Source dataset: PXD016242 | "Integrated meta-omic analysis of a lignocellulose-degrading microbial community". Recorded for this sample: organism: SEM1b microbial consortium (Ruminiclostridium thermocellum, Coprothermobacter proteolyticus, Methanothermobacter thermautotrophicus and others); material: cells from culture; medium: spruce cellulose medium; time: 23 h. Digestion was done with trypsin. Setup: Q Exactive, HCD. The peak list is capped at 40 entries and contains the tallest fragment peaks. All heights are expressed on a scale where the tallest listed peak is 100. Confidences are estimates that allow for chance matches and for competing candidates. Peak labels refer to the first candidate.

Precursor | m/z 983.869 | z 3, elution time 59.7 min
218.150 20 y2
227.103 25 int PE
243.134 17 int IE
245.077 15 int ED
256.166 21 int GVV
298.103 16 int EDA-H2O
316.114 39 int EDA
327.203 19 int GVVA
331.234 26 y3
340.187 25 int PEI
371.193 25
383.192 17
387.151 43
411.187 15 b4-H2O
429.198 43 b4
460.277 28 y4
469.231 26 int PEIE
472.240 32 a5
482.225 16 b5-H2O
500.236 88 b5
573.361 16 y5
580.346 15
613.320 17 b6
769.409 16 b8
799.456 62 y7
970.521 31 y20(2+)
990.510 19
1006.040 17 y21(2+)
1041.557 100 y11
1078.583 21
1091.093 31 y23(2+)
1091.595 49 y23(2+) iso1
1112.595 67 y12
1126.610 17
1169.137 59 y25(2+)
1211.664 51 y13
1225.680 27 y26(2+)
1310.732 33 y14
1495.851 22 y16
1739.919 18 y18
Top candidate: AIEDAIGVVAATVEDGKVVAGGGAPEIEIAK [99%]
Mods: none | Chemical formula: C129H217N33O45 | Matched intensity: 87% | From protein: Thermosome subunit beta (thsB, O26885) | Protein's organism: Methanothermobacter thermautotrophicus | Observed mass: 2948.585 Da | Order taken from the database: A1-D4, G7-V8, V9-A10, T12-V13, E14-D15, G16-K17, G21-A24, P25-E26, A30-K31